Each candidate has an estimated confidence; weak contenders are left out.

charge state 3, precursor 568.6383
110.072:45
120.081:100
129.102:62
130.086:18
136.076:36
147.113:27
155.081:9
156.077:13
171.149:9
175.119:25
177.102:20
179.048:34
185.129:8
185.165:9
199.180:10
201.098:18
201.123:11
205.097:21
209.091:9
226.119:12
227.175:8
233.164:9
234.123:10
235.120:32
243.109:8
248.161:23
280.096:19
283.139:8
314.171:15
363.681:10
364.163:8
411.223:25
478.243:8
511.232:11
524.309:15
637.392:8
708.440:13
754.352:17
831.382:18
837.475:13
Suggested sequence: DKPHEFIEALLYTK
Probability correct: 0.99
Modifications: none; Monoisotopic mass: 1702.8930 Da; Matched intensity: 66%; Backbone bonds with an ion: 9 of 13; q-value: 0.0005; Protein: Delta(24)-sterol reductase (SFRICE_029946, A0A2H1VSW5); Protein positions: 249-262; Residues the ladder does not order: D1-H4, E5-F6
Marked peaks:
110.072: Imm-H
120.081: Imm-F
129.102: y1-H2O+
130.086: y1-NH3+
136.076: Imm-Y
147.113: y1+
185.129: int AL
199.180: int LL-CO
226.119: b2-H2O+
227.175: int LL
235.120: int PH
248.161: y2+
314.171: int IEA
364.163: int PHE
411.223: y3+
478.243: b4+
511.232: int PHEF
524.309: y4+
637.392: y5+
708.440: y6+
754.352: b6+
837.475: y7+

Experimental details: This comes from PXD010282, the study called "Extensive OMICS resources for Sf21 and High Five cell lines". Species listed for the study: Spodoptera frugiperda and Trichoplusia ni. Recorded for this sample: strain: Sf21; material: cells; extract: tryptic peptides, high pH reversed-phase prefractionated; method: MaxQuant Andromeda peak list, HCD FTMS. The proteins were cleaved with trypsin. The peak lists were processed by MaxQuant, which moves fragments of known charge to their 1+ m/z.